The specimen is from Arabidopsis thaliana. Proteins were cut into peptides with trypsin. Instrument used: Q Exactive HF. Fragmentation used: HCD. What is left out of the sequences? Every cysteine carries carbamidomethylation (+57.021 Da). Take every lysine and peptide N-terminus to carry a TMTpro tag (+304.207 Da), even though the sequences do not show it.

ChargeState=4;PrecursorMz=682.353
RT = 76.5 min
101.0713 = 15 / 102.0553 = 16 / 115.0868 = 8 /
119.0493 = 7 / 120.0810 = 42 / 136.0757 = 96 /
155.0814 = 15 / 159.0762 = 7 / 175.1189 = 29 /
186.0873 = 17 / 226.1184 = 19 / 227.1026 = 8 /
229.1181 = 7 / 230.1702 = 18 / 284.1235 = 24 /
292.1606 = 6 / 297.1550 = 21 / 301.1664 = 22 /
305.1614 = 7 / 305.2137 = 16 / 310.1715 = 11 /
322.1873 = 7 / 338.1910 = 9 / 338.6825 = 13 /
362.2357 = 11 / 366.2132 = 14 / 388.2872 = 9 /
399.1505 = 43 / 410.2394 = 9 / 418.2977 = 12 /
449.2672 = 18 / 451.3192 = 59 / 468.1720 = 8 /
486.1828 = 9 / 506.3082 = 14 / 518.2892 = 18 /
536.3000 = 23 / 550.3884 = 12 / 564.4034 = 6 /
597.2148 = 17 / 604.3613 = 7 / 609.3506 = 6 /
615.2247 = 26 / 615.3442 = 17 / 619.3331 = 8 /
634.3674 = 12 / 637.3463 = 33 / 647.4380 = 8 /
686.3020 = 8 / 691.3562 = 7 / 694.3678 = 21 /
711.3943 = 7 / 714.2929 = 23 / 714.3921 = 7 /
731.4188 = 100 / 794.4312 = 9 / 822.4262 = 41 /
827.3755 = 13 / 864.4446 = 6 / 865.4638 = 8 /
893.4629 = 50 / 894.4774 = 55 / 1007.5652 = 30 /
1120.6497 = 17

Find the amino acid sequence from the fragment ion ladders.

Precursor m/z = 682.353, charge = 4+, neutral mass = 2725.383 Da.

y series, read from the C-terminus, starting from water plus a proton (19.018):
y1 175.1189: +156.1011 = R
y2 322.1873: +147.0684 = F
y4 506.3082: +184.1209 = maybe A + L/I; order not shown
y5 634.3674: +128.0592 = Q
y6 731.4188: +97.0514 = P
y7 894.4774: +163.0586 = Y
y8 1007.5652: +113.0878 = L/I
y9 1120.6497: +113.0845 = L/I
Remaining mass between the last y ion and MH+: 1605.74 = residues not identified by this step

b-ion ladder, read starting at the N-terminus, from a single proton (1.007):
b1 362.2357: +361.2284 = G with the terminal +304.21
b2 449.2672: +87.0315 = S
b3 536.3000: +87.0328 = S
b4 637.3463: +101.0463 = T
b5 694.3678: +57.0215 = G
b6 822.4262: +128.0584 = Q
b7 893.4629: +71.0367 = A

Given the precursor mass, the b ion at 893.4629 and the y ion at 1120.6497 break bonds that are 713.28 apart: residues not identified by this step

What the steps support is GSSTGQA<gap 713.28>LLYPQ<gap 184.1209>FR; they leave the rest open. Any L could be I.

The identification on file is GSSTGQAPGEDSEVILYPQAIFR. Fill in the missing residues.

713.28 Da is PGEDSEV, whose residues add up to 713.287.
184.1209 Da is AI, whose residues add up to 184.121.
Calculated mass 2725.388 Da; observed 2725.383 Da.

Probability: 99%
Peak annotations:
175.12  y1 +R
322.19  y2 +F
506.31  y4 +AI
634.37  y5 +Q
731.42  y6 +P
366.21  y6++
894.48  y7 +Y
1007.57  y8 +L
1120.65  y9 +I
362.24  b1 +G
449.27  b2 +S
536.30  b3 +S
637.35  b4 +T
694.37  b5 +G
822.43  b6 +Q
893.46  b7 +A
305.16  y2-NH3
714.39  y6-NH3
518.29  b3-H2O
619.33  b4-H2O
609.35  a4
794.43  a6
865.46  a7
155.08  PG internal
159.08  TG internal
186.09  GQ internal
226.12  PQ internal
229.12  EV internal
284.12  PGE internal
297.16  QAP internal
399.15  PGED internal
410.24  PQAI internal
486.18  PGEDS internal
615.22  PGEDSE internal
101.07  Q immonium
102.06  E immonium
120.08  F immonium
136.08  Y immonium
305.21  cleaved tag